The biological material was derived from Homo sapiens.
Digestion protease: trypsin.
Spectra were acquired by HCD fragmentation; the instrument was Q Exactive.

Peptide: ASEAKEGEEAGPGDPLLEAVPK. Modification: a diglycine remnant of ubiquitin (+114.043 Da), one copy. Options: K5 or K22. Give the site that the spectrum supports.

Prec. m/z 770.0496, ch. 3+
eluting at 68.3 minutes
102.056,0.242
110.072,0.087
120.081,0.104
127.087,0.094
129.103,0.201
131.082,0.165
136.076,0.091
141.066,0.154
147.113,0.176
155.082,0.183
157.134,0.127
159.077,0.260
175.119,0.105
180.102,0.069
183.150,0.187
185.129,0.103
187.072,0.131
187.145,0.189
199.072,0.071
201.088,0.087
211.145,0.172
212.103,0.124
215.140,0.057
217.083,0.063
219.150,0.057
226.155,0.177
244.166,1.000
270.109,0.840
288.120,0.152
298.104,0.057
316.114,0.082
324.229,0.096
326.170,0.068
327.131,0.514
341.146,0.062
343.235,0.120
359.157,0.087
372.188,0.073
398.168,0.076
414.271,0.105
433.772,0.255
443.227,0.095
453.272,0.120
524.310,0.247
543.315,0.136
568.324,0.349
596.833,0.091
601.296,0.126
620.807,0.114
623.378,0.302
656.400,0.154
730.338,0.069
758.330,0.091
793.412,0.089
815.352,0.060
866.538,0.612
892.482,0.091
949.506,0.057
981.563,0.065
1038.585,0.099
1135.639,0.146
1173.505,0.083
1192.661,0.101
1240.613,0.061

K5 accounts for y_2 at 244.166, y_11++ at 568.324 and y_8 at 866.538, which K22 cannot do. The site is K5, that is, ASEAK[GG]EGEEAGPGDPLLEAVPK.

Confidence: 99%
Marked peaks: 147.113 -> y_1, 244.166 -> y_2, 343.235 -> y_3, 414.271 -> y_4, 543.315 -> y_5, 656.400 -> y_6, 866.538 -> y_8, 433.772 -> y_8++, 981.563 -> y_9, 1038.585 -> y_10, 1135.639 -> y_11, 568.324 -> y_11++, 1192.661 -> y_12, 596.833 -> y_12++, 159.077 -> b_2, 288.120 -> b_3, 359.157 -> b_4, 601.296 -> b_5, 730.338 -> b_6, 1173.505 -> b_11, 129.103 -> y_1-H2O, 226.155 -> y_2-H2O, 141.066 -> b_2-H2O, 270.109 -> b_3-H2O, 341.146 -> b_4-H2O, 131.082 -> a_2, 127.087 -> int. GP-CO, 155.082 -> int. GP, 183.150 -> int. PL-CO, 187.072 -> int. EG, 199.072 -> int. SE-H2O, 201.088 -> int. EA, 211.145 -> int. PL, 212.103 -> int. GPG, 217.083 -> int. SE, 298.104 -> int. EGE-H2O, 316.114 -> int. EGE, 324.229 -> int. PLL, 326.170 -> int. DPL, 327.131 -> int. GPGD, 372.188 -> int. K[GG]E, 443.227 -> int. EAK[GG], 453.272 -> int. PLLE, 524.310 -> int. PLLEA, 623.378 -> int. PLLEAV, 102.056 -> immonium E